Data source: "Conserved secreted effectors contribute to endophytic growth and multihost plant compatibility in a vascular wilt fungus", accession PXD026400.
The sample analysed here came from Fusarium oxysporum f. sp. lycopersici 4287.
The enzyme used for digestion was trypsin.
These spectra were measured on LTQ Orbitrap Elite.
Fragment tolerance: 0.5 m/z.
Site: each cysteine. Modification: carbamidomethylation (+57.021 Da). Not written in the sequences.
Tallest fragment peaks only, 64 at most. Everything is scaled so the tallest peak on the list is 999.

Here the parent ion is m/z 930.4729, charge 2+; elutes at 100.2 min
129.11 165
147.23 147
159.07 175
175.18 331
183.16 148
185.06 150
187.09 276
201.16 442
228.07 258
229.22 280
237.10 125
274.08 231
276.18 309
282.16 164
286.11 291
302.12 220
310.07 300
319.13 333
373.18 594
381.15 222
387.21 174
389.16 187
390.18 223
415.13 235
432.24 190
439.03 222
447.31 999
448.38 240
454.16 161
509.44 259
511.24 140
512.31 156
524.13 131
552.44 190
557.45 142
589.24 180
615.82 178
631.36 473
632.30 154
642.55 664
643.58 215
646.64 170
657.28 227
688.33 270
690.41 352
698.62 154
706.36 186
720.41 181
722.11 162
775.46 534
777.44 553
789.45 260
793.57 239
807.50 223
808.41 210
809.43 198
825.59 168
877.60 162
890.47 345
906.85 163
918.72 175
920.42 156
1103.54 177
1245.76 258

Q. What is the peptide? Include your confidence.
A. DIGEVTGGNVEFPIIGDK
ID confidence: confident
Other contenders: nothing close

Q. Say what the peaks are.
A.
642.55  y6
201.16  a2
319.13  y3
286.11  b3
229.22  b2
789.45  y7
509.44  y9^2
1245.76  y12
415.13  b4
302.12  y3-17
643.58  y6 M+1
432.24  y4
387.21  a4
129.11  y1-18
147.23  y1

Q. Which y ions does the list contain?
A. y1, y3, y4, y6, y7, y9 and y12.

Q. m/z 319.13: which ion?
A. Ion: y3. m/z: 319.13. Corresponds to the last 3 residues (GDK), charge 1+.

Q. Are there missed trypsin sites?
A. Zero missed sites.

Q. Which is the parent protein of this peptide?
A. Peroxidase (FOXG_15430, A0A0J9WU90), residues 87 to 104.